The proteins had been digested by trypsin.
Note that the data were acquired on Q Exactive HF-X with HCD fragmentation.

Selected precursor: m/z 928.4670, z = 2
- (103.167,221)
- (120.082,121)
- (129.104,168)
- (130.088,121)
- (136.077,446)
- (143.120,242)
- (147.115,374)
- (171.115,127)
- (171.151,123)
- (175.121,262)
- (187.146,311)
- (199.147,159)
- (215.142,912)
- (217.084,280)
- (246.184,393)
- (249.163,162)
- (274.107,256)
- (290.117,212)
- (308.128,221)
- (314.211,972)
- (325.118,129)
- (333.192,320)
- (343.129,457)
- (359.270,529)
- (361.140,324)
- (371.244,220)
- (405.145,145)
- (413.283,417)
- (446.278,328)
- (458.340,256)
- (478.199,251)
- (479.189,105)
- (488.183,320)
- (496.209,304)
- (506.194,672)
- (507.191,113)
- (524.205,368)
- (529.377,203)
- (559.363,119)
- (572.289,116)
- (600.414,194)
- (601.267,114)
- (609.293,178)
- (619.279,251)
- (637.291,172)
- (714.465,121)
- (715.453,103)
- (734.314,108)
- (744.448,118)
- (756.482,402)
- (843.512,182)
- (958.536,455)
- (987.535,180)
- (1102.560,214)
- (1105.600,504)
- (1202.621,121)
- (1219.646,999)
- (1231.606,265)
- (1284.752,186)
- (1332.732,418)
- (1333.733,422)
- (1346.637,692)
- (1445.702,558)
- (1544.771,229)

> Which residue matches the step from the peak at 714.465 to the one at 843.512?
A gap of 129.047 fits glutamate (E), residue mass 129.043.

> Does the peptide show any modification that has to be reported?
Modifications to report: none.

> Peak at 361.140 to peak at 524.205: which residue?
The spacing comes out at 163.065. That corresponds to tyrosine (Y), residue mass 163.063.

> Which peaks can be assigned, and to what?
120.082 → F immonium
129.104 → y1-18
130.088 → y1-17
136.077 → Y immonium
143.120 → int. AV-28
147.115 → y1
171.115 → int. AV
217.084 → b2
246.184 → y2
274.107 → b3
290.117 → int. GSY-18
308.128 → int. GSY
343.129 → b4-18
359.270 → y3
361.140 → b4
458.340 → y4
496.209 → a5
506.194 → b5-18
524.205 → b5
529.377 → y5
600.414 → y6
609.293 → a6
619.279 → b6-18
637.291 → b6
714.465 → y7
734.314 → b7-17
843.512 → y8
958.536 → y9
1105.600 → y10
1202.621 → y11-17
1219.646 → y11
1332.732 → y12
1333.733 → y12 M+1

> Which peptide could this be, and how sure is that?
TDGSYINFDENAAVIVK
ID confidence: firm